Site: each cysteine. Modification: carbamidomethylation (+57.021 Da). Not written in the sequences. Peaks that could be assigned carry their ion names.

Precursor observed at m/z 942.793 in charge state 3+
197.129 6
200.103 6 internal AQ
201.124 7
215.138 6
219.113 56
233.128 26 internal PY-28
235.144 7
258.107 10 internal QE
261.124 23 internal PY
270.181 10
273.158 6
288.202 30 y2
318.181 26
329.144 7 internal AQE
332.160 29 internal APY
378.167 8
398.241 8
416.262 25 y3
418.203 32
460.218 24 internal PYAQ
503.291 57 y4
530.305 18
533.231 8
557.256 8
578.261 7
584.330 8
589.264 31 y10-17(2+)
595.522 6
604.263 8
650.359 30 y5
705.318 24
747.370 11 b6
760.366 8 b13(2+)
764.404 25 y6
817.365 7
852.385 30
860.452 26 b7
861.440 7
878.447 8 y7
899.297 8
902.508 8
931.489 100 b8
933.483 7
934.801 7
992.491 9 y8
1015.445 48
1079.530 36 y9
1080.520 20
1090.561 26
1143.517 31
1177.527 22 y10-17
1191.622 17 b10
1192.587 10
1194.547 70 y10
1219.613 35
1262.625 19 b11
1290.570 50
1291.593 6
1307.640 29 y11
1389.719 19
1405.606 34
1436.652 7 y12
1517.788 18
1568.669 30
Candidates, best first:
#1 KFVNEELAPYAQEIDSNNNFSQIR (confidence 99%)
Elemental formula: C124H188N34O42; Matched intensity: 51%; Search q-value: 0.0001; Residues the ladder does not order: K1-E6, P9-Y10, I23-R24
Probably mixed in: FAVYDFQYFTADGGER, charge 2, m/z 943.42; its peaks: b2 = 219.113 | b3 = 318.181 | y4 = 418.203 | y5 = 533.231 | y7 = 705.318 | y8 = 852.385 | y9 = 1015.445 | y11 = 1290.570 | y12 = 1405.606 | y13 = 1568.669

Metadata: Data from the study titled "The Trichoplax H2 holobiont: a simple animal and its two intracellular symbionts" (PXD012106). Source organism: Trichoplax sp. H2. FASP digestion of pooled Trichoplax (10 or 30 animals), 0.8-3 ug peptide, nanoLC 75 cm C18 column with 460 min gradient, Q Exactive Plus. The sample: material: whole animals. Proteins were digested with trypsin. Peptides were fragmented with HCD.